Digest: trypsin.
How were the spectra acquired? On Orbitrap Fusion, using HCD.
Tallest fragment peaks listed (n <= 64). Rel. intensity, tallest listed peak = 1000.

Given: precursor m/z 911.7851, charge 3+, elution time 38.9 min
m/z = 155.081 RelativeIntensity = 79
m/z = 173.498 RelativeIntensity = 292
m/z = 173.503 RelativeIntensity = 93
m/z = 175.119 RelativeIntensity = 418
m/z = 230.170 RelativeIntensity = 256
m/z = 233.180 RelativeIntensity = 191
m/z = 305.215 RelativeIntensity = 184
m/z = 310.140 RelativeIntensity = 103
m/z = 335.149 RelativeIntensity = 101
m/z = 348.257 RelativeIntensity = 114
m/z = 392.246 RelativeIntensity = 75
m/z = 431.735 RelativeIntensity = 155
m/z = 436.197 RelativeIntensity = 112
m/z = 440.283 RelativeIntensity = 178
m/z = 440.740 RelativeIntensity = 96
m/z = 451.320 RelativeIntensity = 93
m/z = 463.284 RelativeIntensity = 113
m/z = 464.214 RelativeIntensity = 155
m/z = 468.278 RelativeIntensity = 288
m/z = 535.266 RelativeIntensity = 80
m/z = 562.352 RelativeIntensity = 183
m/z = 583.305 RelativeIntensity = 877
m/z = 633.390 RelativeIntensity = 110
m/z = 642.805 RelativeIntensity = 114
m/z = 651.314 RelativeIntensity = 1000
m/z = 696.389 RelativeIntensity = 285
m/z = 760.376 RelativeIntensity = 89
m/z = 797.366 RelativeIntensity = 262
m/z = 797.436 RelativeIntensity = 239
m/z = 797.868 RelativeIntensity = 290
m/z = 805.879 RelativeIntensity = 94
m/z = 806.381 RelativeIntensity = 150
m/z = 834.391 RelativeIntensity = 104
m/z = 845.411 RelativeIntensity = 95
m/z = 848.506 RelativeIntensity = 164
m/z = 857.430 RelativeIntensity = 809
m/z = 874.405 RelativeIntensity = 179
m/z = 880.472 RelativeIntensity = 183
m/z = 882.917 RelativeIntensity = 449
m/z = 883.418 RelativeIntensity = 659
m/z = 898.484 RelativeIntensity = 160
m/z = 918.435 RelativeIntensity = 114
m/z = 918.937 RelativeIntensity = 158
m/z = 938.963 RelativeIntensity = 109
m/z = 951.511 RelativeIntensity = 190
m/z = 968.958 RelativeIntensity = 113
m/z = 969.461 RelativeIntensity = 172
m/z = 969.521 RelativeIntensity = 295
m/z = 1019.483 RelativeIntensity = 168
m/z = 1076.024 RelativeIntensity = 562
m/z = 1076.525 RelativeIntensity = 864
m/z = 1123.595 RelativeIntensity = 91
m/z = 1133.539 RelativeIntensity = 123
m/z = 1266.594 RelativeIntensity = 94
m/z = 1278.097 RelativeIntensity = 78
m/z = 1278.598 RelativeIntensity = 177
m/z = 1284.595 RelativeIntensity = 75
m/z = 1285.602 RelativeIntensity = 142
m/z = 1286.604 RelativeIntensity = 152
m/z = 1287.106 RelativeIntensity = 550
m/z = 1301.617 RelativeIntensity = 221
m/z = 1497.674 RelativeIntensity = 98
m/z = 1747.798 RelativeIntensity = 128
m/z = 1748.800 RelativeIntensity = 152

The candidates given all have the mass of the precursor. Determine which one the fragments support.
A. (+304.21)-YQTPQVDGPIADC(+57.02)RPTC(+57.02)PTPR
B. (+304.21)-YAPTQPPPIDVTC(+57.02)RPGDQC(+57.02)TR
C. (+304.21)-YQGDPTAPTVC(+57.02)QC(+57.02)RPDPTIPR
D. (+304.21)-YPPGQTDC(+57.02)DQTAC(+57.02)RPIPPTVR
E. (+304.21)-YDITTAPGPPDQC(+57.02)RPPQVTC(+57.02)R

Chosen: E ((+304.21)-YDITTAPGPPDQC(+57.02)RPPQVTC(+57.02)R). Matched b and y ion counts: 3 for A, 4 for B, 3 for C, 3 for D and 24 for E.

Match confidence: secure
Marked peaks: y1 (175.119), y2 (335.149), y3 (436.197), y4 (535.266), y6 (760.376), y7 (857.430), y10 (1301.617), y10^2+ (651.314), y13^2+ (805.879), y14^2+ (834.391), y15^2+ (882.917), y16^2+ (918.435), y17^2+ (968.958), y18^2+ (1019.483), y19^2+ (1076.024), y20^2+ (1133.539), b1 (468.278), b2 (583.305), b3 (696.389), b4 (797.436), b5 (898.484), b6 (969.521), b8 (1123.595), b14^2+ (938.963), y10-NH3 (1284.595), y10-NH3^2+ (642.805), y13-NH3^2+ (797.366), y15-NH3 (1747.798), y15-NH3^2+ (874.405), b5-H2O (880.472), b6-H2O (951.511), a1 (440.283), int PG (155.081), int PPD (310.140), int PGPPD (464.214), whole tag (305.215), y13-NH3^2+ isotope (797.868), y13^2+ isotope (806.381), y15^2+ isotope (883.418), y16^2+ isotope (918.937), y17^2+ isotope (969.461), y19^2+ isotope (1076.525), y15-NH3 isotope (1748.800)